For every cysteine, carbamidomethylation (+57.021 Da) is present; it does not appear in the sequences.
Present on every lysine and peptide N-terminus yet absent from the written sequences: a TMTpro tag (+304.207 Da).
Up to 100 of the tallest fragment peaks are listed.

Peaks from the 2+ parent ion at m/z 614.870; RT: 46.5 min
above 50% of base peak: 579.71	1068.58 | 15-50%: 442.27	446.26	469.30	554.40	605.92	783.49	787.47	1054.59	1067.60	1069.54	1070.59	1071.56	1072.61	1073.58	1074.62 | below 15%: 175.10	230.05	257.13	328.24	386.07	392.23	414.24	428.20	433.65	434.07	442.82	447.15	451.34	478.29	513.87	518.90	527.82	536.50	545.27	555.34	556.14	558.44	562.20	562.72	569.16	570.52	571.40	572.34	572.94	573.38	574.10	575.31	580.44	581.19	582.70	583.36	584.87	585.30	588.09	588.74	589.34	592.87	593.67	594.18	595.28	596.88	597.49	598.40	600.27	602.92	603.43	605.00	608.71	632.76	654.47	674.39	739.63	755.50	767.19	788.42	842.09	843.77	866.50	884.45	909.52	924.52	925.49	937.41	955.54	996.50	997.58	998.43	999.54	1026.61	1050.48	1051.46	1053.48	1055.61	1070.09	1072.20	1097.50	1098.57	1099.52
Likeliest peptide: HLVETAVR, probability 0.99
Modifications: only the fixed ones
Formula: C48[13C]7H94N14[15N]2O15
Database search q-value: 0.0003
Observed mass: 1227.725 Da
Annotation: b4^2 at 392.23; b1 at 442.27; y4 at 446.26; b6^2 at 478.29; b7^2 at 527.82; b2 at 555.34; y5 at 575.31; y6 at 674.39; b4 at 783.49; y7 at 787.47; b5-18 at 866.50; b6 at 955.54; a7 at 1026.61; b7 at 1054.59; b7 iso1 at 1055.61

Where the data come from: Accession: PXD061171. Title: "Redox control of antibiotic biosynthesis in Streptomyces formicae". The sample was sourced from Streptomyces formicae. Sample details: material: whole-cell biomass; medium: SFM agar; time: 5 days growth. Proteins were cut into peptides with trypsin. The measurements used Orbitrap Eclipse as the mass spectrometer and CID for fragmentation.